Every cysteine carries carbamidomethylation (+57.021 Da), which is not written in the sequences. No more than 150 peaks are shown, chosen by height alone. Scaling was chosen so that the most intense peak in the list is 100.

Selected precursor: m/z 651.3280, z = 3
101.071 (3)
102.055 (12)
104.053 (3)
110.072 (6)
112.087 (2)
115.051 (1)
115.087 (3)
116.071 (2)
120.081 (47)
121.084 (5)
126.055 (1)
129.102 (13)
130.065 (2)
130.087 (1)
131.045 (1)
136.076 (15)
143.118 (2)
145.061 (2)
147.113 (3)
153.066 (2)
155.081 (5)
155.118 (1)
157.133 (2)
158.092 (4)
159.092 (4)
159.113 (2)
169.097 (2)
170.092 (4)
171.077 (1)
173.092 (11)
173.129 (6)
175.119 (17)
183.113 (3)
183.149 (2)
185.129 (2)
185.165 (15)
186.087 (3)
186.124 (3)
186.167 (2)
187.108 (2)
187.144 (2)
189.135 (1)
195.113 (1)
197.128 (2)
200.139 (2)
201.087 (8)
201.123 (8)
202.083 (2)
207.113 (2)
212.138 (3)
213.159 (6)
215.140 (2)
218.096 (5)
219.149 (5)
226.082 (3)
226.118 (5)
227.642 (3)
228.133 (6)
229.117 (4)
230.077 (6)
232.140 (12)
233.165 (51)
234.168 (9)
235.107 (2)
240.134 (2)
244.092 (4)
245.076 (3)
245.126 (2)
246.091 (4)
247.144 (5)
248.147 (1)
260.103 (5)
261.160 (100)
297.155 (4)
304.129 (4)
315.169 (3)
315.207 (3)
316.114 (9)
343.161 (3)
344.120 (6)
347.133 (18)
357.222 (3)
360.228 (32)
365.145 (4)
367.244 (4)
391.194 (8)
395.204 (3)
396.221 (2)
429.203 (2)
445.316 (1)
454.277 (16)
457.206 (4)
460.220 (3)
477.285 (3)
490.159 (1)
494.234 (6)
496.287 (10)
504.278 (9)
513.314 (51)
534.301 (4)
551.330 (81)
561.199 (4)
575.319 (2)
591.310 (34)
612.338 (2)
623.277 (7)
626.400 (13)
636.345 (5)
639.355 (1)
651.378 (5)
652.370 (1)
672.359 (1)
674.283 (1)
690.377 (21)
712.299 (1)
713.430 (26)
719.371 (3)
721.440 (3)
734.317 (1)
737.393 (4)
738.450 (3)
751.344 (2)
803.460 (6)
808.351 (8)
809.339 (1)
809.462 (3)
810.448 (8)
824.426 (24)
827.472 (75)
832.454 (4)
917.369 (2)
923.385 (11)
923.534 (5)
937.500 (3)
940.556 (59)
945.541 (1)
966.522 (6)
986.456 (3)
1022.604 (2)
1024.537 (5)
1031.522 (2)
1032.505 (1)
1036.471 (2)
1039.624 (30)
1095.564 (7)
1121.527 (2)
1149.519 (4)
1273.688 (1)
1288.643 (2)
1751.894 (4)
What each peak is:
mz,ion
175.119,y1
391.194,y3
504.278,y4
591.310,y5
690.377,y6
803.460,y7
966.522,y8
1095.564,y9
612.338,y10^2+
1751.894,y14
201.087,b2
316.114,b3
986.456,b8
1149.519,b9
158.092,y1-NH3
245.126,y2-NH3
672.359,y6-H2O
712.299,b6-NH3
173.092,a2
1121.527,a9
102.055,Imm-E
112.087,Imm-R-NH3
136.076,Imm-Y
159.092,Imm-W
Best hit: AEDLNWKEYLVSIESR (99%)
Elemental formula: C87H134N22O29
Calculated monoisotopic mass: 1950.9687 Da
Backbone bonds with an ion: 11 of 15
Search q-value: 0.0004
Source protein: Pteridine reductase (NEMVEDRAFT_v1g203195, A7RWI1)
Position in protein: 105-120
Neutral mass: 1950.962 Da

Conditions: The sample under study is from Nematostella vectensis. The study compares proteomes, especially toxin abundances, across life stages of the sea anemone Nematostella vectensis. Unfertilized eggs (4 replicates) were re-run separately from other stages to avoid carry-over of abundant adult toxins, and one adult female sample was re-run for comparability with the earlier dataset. Digestion enzyme: trypsin. Acquisition instrument: Q Exactive. These are deconvoluted peaks, so an ion of higher charge, the precursor included, can appear at its 1+ m/z.